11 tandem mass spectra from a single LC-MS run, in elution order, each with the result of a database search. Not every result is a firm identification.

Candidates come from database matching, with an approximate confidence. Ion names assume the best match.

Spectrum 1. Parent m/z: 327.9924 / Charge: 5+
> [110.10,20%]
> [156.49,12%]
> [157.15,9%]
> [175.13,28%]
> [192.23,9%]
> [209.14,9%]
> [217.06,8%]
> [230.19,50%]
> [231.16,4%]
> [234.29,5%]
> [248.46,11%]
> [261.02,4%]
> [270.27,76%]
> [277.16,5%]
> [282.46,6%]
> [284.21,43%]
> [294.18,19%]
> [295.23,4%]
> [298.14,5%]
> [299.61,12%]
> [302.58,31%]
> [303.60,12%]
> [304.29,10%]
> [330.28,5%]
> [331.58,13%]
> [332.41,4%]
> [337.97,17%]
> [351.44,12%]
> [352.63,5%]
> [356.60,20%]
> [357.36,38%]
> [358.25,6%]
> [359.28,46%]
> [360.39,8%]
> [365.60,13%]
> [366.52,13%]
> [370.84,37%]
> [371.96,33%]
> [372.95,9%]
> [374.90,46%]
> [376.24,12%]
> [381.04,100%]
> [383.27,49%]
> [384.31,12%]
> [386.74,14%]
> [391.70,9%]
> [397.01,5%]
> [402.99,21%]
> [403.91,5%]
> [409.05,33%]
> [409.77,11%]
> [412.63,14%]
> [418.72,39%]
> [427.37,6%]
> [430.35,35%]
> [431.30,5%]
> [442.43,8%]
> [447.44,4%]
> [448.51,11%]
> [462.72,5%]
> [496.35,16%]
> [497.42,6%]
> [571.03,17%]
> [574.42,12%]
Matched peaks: y1 +R (175.13), y3 +AH (383.27), y3²⁺ (192.23), y4 +I (496.35), b1 +[TMT6plex]-E (359.28), b2 +A (430.35), b3²⁺ +H (284.21), b6²⁺ +K[TMT6plex]SE (571.03), b6³⁺ (381.04), b7³⁺ +I (418.72), y2-H2O (294.18), imm. H (110.10), b1 13C (360.39), y3 13C (384.31), b2 13C (431.30)
Proposed sequence: [TMT6plex]-EAHK[TMT6plex]SEIAHR, probability 0.99
Mods: a TMT 6/10/11-plex tag on the N-terminus and a TMT 6/10/11-plex tag on K4; Bonds covered: 6 of 9; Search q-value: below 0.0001; Organism: Mus musculus; Observed mass: 1634.926 Da

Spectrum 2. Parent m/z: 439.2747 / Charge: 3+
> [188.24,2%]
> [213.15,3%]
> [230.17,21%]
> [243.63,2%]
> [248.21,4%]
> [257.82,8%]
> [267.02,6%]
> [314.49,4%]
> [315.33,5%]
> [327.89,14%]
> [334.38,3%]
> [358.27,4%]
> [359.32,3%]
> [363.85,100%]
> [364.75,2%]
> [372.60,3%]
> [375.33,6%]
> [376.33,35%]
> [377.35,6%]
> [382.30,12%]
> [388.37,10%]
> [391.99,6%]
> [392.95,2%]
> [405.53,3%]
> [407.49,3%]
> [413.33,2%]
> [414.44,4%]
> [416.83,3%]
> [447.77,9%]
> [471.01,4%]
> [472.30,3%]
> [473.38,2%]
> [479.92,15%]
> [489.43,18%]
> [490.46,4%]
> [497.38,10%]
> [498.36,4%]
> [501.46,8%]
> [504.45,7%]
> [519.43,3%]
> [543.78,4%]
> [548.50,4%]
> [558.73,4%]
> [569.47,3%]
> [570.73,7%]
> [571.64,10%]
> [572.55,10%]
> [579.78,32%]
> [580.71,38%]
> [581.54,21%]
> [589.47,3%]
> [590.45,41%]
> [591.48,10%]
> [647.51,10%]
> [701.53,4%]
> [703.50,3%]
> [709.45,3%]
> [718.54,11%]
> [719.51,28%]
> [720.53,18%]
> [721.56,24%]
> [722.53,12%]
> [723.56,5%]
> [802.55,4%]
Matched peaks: y1 +K[TMT6plex] (376.33), y2 +L (489.43), y3 +T (590.45), y5 +PD (802.55), y6²⁺ +R (479.92), b2²⁺ +[TMT6plex]-QR (257.82), b4²⁺ +PD (363.85), b5²⁺ +T (414.44), b2-NH3 (497.38), y1 13C (377.35), y2 13C (490.46), b2-NH3 13C (498.36), y3 13C (591.48)
Proposed sequence: [TMT6plex]-QRPDTLK[TMT6plex], probability 0.99
Mods: a TMT 6/10/11-plex tag on the N-terminus and a TMT 6/10/11-plex tag on K7; Bonds covered: 5 of 6; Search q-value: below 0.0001; Organism: Mus musculus; Observed mass: 1314.802 Da

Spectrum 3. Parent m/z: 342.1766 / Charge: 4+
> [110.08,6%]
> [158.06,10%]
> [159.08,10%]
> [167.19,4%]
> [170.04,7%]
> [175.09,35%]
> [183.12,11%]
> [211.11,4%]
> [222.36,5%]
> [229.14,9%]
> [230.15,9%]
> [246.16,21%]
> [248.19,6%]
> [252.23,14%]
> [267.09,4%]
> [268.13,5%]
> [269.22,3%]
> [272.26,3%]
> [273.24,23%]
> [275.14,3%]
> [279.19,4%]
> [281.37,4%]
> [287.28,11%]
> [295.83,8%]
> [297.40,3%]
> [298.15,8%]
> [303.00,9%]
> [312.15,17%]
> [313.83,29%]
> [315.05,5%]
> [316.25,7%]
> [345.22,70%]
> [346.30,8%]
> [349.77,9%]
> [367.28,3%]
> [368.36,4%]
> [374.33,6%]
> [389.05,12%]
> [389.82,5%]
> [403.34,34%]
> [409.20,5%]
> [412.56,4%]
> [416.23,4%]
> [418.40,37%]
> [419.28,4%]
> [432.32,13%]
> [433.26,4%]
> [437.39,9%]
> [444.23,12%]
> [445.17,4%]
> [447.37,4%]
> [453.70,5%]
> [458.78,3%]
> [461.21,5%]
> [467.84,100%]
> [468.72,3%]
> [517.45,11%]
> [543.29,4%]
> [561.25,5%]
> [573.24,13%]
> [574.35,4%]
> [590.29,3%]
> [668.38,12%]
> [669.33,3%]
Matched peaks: y1 +R (175.09), y2 +A (246.16), y4 +VS (432.32), y6²⁺ +HE (349.77), y7²⁺ +H (418.40), b1 +[TMT6plex]-D (345.22), b3 +WH (668.38), b4²⁺ +H (403.34), b5²⁺ +E (467.84), b6²⁺ +V (517.45), y2-NH3 (229.14), imm. H (110.08), imm. W (159.08), y4 13C (433.26), b3 13C (669.33)
Proposed sequence: [TMT6plex]-DWHHEVSAR, probability 0.99
Mods: a TMT 6/10/11-plex tag on the N-terminus; Bonds covered: 8 of 8; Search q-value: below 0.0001; Observed mass: 1364.677 Da

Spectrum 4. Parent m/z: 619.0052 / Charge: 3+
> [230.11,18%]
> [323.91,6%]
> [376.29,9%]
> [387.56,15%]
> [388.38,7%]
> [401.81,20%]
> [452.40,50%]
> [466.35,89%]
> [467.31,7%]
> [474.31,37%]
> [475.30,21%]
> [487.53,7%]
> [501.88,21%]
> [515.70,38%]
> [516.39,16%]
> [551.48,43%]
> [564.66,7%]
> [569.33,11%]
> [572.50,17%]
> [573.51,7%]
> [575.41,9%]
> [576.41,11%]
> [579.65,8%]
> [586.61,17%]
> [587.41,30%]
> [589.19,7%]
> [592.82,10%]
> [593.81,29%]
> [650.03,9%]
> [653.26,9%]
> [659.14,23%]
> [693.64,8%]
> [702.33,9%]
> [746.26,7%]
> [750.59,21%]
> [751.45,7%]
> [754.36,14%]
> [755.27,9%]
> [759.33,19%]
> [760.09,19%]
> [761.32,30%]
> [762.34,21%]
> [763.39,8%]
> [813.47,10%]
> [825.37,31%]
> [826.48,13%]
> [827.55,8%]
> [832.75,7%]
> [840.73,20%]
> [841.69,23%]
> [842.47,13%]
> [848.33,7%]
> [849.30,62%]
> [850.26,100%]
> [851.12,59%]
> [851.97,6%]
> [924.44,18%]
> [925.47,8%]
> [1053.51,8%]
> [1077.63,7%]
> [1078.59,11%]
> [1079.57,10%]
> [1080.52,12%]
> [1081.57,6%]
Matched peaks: y3 +NYR (452.40), y5 +NS (653.26), y6 +T (754.36), y7 +A (825.37), y8 +V (924.44), y9 +E (1053.51), b1 +[TMT6plex]-K[TMT6plex] (587.41), b3²⁺ +SQ (401.81), b4²⁺ +E (466.35), b5²⁺ +V (515.70), b6²⁺ +A (551.48), b8²⁺ +TN (659.14), b9²⁺ +S (702.33), b10²⁺ +N (759.33), b7-H2O²⁺ (592.82), b8-H2O²⁺ (650.03), b10-H2O²⁺ (750.59), y6 13C (755.27), y7 13C (826.48), y8 13C (925.47)
Proposed sequence: [TMT6plex]-K[TMT6plex]SQEVATNSNYR, probability 0.99
Mods: a TMT 6/10/11-plex tag on the N-terminus and a TMT 6/10/11-plex tag on K1; Bonds covered: 9 of 11; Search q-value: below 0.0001; Organism: Mus musculus; Observed mass: 1853.994 Da

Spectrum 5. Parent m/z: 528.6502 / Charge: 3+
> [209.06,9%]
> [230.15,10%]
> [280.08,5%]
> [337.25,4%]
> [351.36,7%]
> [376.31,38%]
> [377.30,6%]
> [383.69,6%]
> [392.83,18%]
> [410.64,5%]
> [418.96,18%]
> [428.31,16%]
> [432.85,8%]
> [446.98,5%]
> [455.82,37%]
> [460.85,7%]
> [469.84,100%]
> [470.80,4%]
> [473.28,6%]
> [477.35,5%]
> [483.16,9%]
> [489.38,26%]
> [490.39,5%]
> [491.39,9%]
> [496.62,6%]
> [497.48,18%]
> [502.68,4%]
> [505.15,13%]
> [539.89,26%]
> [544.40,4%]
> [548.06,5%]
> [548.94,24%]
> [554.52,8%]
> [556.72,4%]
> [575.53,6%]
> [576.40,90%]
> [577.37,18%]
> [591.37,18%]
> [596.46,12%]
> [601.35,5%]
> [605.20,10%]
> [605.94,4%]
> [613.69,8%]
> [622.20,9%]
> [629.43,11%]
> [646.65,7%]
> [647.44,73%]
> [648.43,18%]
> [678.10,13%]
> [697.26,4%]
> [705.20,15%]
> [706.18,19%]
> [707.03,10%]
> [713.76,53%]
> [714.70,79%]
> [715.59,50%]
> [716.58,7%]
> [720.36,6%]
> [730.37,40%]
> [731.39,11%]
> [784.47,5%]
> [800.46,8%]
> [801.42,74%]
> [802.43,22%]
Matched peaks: y1 +K[TMT6plex] (376.31), y2 +T (477.35), y3 +N (591.37), y4 +E (720.36), b3²⁺ +[TMT6plex]-K[TMT6plex]NY (432.85), b4²⁺ +E (497.48), b5²⁺ +N (554.52), b6²⁺ +T (605.20), y1 13C (377.30)
Proposed sequence: [TMT6plex]-K[TMT6plex]NYENTK[TMT6plex], probability 0.90
Mods: a TMT 6/10/11-plex tag on the N-terminus, a TMT 6/10/11-plex tag on K1 and a TMT 6/10/11-plex tag on K7; Bonds covered: 4 of 6; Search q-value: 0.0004; Organism: Mus musculus; Observed mass: 1582.929 Da

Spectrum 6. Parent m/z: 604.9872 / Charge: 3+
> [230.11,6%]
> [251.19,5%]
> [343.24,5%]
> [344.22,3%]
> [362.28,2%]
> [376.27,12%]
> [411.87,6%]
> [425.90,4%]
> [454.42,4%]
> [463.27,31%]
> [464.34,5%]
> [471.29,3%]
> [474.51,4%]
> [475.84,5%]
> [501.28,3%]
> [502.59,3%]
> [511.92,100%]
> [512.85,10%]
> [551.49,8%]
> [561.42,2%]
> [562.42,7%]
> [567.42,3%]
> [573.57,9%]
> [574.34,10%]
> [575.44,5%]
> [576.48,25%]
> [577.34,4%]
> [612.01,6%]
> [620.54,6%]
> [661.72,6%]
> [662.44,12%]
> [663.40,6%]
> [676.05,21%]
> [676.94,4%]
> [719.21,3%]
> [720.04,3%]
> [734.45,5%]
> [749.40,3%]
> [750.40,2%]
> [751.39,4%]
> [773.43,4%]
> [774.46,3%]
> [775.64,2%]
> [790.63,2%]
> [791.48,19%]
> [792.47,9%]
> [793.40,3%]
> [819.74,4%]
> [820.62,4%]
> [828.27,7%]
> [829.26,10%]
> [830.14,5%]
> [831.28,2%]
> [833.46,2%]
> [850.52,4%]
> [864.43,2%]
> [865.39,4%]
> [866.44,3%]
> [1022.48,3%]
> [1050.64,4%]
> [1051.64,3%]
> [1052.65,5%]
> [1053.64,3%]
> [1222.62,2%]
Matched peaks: y1 +K[TMT6plex] (376.27), y7 (1022.48), y7²⁺ (511.92), b1 +[TMT6plex]-L (343.24), b5 (791.48), b5-H2O (773.43), a3 (562.42)
Proposed sequence: [TMT6plex]-LSC[Carbamidomethyl]SNDDFGVLK[TMT6plex], probability 0.75
Observed mass: 1811.940 Da

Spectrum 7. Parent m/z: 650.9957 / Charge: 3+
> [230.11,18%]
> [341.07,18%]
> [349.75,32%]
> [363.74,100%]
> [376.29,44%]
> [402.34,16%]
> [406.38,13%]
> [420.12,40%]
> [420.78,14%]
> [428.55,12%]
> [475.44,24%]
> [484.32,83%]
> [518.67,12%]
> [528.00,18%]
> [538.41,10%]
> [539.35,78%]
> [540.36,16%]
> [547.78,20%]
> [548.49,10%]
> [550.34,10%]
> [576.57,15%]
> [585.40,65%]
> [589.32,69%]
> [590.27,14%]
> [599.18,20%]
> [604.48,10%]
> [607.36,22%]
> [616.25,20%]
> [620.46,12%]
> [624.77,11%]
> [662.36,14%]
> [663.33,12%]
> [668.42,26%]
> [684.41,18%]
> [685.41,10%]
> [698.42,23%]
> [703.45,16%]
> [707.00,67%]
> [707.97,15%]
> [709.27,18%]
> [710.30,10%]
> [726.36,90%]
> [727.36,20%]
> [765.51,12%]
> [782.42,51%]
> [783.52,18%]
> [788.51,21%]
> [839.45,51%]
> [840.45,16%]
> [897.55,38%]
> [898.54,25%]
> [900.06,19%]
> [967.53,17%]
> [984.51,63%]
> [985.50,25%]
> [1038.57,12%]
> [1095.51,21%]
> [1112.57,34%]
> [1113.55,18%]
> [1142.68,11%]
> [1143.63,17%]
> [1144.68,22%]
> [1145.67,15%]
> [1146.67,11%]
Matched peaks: y1 +K[TMT6plex] (376.29), y2 +Y (539.35), y3 +E (668.42), y4 +N (782.42), y5 +D (897.55), y6 +S (984.51), y7 +Q (1112.57), b3 +[TMT6plex]-NMN (589.32), b4 +H (726.36), b4²⁺ (363.74), b5 +I (839.45), b5²⁺ (420.12), b6 +Q (967.53), b6²⁺ (484.32), b7²⁺ +S (528.00), b8²⁺ +D (585.40), b10²⁺ +NE (707.00), b11²⁺ +Y (788.51), y7-NH3 (1095.51), b6-H2O²⁺ or b2 (475.44), y2 13C (540.36), b3 13C (590.27), b4 13C (727.36), y4 13C (783.52), b5 13C (840.45), y5 13C (898.54), y6 13C (985.50), y7 13C (1113.55)
Proposed sequence: [TMT6plex]-NMNHIQSDNEYK[TMT6plex], probability 0.99
Mods: a TMT 6/10/11-plex tag on the N-terminus and a TMT 6/10/11-plex tag on K12; Bonds covered: 9 of 11; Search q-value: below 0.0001; Organism: Mus musculus; Observed mass: 1949.965 Da

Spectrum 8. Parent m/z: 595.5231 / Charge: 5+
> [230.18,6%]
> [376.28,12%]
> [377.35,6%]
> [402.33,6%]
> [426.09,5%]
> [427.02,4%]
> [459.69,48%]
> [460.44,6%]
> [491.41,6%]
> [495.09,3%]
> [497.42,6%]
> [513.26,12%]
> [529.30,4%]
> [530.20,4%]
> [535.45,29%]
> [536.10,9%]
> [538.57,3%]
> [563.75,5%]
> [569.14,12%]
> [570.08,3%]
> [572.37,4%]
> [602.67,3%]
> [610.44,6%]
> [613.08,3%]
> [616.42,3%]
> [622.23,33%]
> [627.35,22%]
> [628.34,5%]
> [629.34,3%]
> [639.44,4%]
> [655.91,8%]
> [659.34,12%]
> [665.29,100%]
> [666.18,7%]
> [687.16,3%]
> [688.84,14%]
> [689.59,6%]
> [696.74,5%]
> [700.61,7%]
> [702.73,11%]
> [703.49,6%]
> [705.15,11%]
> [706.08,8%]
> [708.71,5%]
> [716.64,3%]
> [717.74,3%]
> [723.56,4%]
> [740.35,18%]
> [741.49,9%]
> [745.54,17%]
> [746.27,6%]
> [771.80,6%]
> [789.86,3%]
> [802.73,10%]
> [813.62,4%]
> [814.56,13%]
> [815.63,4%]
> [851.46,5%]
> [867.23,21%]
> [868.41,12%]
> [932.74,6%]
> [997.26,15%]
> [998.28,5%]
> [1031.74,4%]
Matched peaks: y3 +SNR (376.28), y4 +H (513.26), y5 +N (627.35), y6 +L (740.35), y7 +Q (868.41), b6²⁺ (688.84), b8²⁺ +LN (802.73), b9²⁺ +E (867.23), b10³⁺ +M (622.23), b11²⁺ +E (997.26), b11³⁺ (665.29), b12³⁺ +I (702.73), y7-NH3 (851.46), b7²⁺ or b13³⁺ (745.54), y5 13C (628.34), y6 13C (741.49)
Proposed sequence: [TMT6plex]-K[TMT6plex]K[TMT6plex]MEGDLNEMEIQLNHSNR, probability 0.99
Mods: a TMT 6/10/11-plex tag on the N-terminus, a TMT 6/10/11-plex tag on K1 and a TMT 6/10/11-plex tag on K2; Bonds covered: 10 of 18; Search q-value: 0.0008; Observed mass: 2972.579 Da

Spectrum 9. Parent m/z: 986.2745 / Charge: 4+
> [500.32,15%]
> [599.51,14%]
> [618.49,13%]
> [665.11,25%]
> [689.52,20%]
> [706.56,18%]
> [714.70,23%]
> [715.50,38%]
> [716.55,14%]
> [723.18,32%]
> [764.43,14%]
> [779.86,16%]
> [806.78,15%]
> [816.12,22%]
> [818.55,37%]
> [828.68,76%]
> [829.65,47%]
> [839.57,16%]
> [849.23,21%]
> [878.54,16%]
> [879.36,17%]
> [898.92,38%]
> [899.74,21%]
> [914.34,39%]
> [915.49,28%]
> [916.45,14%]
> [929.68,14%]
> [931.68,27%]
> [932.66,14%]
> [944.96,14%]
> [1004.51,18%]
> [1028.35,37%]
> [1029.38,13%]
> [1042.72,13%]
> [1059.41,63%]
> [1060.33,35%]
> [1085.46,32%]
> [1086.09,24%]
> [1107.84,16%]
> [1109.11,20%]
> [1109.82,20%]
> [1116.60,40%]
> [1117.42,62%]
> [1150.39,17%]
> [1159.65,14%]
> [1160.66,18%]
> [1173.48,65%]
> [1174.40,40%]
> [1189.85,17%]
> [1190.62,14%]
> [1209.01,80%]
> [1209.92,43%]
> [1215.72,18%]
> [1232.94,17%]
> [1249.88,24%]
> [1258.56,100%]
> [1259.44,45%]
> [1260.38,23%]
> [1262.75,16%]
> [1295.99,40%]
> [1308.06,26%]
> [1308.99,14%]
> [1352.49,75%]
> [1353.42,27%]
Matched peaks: y19²⁺ (1308.06), y21³⁺ +GD (929.68), b5 (715.50), b5 13C (716.55)
Proposed sequence: [TMT6plex]-GADELSLQIGDTVHILETYEGWYRGYTLRK[TMT6plex], probability 0.60
Observed mass: 3941.069 Da

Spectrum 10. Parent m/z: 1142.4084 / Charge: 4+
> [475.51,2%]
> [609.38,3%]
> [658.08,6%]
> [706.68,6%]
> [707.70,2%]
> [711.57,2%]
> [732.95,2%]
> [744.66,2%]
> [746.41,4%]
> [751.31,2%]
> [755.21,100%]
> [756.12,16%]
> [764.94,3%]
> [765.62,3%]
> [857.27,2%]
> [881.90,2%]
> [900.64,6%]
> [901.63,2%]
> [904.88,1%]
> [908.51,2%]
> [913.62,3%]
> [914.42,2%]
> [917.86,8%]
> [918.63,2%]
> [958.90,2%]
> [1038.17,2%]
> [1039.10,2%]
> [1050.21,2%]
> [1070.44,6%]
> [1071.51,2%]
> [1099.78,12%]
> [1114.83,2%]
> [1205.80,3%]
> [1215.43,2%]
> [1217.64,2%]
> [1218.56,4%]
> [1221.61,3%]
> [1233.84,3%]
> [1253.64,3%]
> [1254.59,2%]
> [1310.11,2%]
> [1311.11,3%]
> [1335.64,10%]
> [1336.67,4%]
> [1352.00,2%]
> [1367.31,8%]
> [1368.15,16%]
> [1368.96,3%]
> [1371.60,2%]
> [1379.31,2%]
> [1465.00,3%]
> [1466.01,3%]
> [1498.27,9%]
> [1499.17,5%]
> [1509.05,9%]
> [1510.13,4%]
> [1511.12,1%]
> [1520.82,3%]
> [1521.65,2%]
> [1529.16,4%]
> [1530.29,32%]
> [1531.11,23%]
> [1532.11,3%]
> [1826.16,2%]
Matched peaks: y8 (900.64), y10²⁺ +GK[TMT6plex] (658.08), y11²⁺ +P (706.68), y12 +P (1509.05), y12²⁺ (755.21), y15²⁺ +PID (917.86), b9 (1114.83), b11 +GK[TMT6plex] (1529.16), b14 +PSL (1826.16), b14²⁺ (913.62), b17²⁺ +PSE (1070.44), b21²⁺ (1253.64), b22²⁺ +L (1310.11), b23²⁺ +D (1367.31), b26²⁺ +PID (1530.29), y21-H2O²⁺ (1205.80), y8 13C (901.63), y12 13C (1510.13)
Proposed sequence: [TMT6plex]-VM[Oxidation]AINLAGVGK[TMT6plex]PSLPSEPVVALDPIDPPGK[TMT6plex]PEVISVTR, probability 0.90
Mods: a TMT 6/10/11-plex tag on the N-terminus, oxidation on M2, a TMT 6/10/11-plex tag on K11 and a TMT 6/10/11-plex tag on K30; Bonds covered: 11 of 37; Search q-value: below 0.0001; Organism: Mus musculus; Observed mass: 4565.604 Da

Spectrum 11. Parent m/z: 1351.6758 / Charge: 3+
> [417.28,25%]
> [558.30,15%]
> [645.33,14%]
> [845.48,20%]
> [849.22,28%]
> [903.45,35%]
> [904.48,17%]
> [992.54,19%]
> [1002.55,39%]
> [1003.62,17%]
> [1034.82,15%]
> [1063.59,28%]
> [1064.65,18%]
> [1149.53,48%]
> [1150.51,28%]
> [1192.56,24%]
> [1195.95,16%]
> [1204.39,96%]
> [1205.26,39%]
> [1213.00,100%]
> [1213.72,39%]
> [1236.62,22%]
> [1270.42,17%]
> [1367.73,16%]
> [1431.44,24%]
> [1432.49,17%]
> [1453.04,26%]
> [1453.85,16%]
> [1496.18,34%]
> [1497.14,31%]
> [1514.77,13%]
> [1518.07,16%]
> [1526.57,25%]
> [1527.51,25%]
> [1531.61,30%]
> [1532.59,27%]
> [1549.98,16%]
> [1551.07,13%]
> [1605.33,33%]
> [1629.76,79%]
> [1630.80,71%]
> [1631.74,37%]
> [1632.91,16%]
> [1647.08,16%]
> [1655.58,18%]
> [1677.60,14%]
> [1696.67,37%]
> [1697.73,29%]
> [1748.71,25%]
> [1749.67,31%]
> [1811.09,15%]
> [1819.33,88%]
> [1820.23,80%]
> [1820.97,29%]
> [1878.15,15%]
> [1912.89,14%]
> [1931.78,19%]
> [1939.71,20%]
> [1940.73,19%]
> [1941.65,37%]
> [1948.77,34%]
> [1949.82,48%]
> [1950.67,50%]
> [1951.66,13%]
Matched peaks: y3 +QNR (417.28), y5 +ID (645.33), y7 +TV (845.48), y8 +F (992.54), y9 +A (1063.59), y10 +E (1192.56), y11 +K[TMT6plex] (1549.98), y12²⁺ +F (849.22), y18²⁺ (1213.00), y19²⁺ +D (1270.42), y22²⁺ +SMF (1453.04), y23²⁺ +F (1526.57), y28²⁺ (1748.71), b4 (558.30), b8 (903.45), b9 +V (1002.55), b10 +F (1149.53), b11 +S (1236.62), b12 +M (1367.73), b13 +F (1514.77), b14 +D (1629.76), b22²⁺ (1431.44), b23²⁺ +E (1496.18), b24²⁺ +A (1531.61), b26²⁺ +FT (1655.58), b29²⁺ +VID (1819.33), b8 13C (904.48), b9 13C (1003.62), y9 13C (1064.65), b10 13C (1150.51), y11 13C (1551.07), b14 13C (1630.80)
Proposed sequence: [TMT6plex]-AGAEGSSNVFSMFDQTQIQEFK[TMT6plex]EAFTVIDQNR, probability 0.99
Mods: a TMT 6/10/11-plex tag on the N-terminus and a TMT 6/10/11-plex tag on K22; Bonds covered: 17 of 31; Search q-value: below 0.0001; Organism: Mus musculus; Observed mass: 4052.006 Da

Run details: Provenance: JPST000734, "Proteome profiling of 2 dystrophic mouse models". Sampled organism(s): Mus musculus. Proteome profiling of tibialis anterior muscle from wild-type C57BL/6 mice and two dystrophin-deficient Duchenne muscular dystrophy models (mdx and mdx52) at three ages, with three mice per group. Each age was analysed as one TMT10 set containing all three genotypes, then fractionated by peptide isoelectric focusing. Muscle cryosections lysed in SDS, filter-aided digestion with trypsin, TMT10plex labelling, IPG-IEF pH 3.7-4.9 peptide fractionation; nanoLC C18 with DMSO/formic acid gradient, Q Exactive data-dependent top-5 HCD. Sample details: strain: C57BL/6 background; material: tibialis anterior muscle; health: mixed: healthy and Duchenne muscular dystrophy models; time: 16 weeks of age; multiplexed genotypes: wild type, mdx, mdx52 (3 mice each). Proteins were digested with trypsin. The peptide ions were fragmented by CID; the mass spectrometer was Q Exactive. Expect fragment mass errors of up to 0.5 m/z.